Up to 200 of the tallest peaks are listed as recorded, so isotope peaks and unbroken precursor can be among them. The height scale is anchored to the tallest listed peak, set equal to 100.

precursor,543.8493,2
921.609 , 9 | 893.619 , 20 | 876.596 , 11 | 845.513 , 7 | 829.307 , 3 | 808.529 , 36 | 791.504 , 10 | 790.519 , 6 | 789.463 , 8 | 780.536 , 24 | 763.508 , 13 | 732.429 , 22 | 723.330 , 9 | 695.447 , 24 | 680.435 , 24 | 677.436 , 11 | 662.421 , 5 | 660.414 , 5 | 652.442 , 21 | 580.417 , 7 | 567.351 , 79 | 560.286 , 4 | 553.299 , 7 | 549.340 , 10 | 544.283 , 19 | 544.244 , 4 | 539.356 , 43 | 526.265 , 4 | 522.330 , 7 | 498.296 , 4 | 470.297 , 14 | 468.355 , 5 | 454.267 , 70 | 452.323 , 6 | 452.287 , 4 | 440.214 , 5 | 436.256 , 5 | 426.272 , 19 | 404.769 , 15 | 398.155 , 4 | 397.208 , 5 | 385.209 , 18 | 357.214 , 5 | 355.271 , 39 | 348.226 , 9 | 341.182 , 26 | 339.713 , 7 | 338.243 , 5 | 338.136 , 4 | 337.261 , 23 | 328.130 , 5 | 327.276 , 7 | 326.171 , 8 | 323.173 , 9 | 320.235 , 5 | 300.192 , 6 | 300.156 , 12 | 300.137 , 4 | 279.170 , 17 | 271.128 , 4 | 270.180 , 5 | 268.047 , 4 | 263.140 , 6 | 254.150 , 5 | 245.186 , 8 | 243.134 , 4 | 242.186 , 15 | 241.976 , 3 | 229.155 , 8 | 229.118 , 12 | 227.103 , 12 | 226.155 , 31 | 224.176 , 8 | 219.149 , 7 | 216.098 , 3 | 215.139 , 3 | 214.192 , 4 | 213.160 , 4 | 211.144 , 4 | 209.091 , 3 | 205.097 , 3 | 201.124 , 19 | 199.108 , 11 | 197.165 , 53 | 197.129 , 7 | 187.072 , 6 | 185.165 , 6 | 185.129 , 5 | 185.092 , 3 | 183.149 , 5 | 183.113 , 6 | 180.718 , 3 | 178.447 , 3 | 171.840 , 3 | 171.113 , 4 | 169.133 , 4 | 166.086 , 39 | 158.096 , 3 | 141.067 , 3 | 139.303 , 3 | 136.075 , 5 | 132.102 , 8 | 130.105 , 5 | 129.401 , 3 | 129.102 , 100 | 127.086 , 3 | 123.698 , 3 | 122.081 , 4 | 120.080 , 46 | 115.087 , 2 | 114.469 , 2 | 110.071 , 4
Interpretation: KLLPKDIIF (99%)
Mods: none | Chemical formula: C54H91N11O12 | Calculated monoisotopic mass: 1085.6849 Da | Explained intensity: 45% | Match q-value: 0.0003 | Organism: Caenorhabditis elegans | Observed mass: 1085.684 Da | Stretches of unproven order: K1-L2
Labelled peaks: y1 at 166.086 | y2 at 279.170 | y6 at 732.429 | y7 at 845.513 | b2 at 242.186 | b3 at 355.271 | b4 at 452.323 | b5 at 580.417 | b6 at 695.447 | b6++ at 348.226 | b7 at 808.529 | b7++ at 404.769 | b8 at 921.609 | b2-H2O at 224.176 | b3-H2O at 337.261 | b3-NH3 at 338.243 | b6-H2O at 677.436 | b6-NH3++ at 339.713 | b7-H2O at 790.519 | b7-NH3 at 791.504 | a2 at 214.192 | a3 at 327.276 | a7 at 780.536 | a8 at 893.619 | int. PKD at 341.182 | int. KDI at 357.214 | int. LPKD at 454.267 | int. KDII at 470.297 | int. PKDII at 567.351 | imm(F) at 120.080

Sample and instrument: The sample comes from Caenorhabditis elegans. The sample: strain: syp-4::ha(ie29); gfp::cosa-1(meIs8); genotype: HA-tagged SYP-4, GFP-tagged COSA-1; material: meiotic nuclei from germline; time: young adult (48 hours after L1); medium: peptone-enriched nematode growth medium with E. coli OP50; treatment: bait: anti-HA antibody (SYP-4::HA); extract: anti-HA immunoprecipitation, in-gel digestion. The proteins underwent chymotrypsin digestion.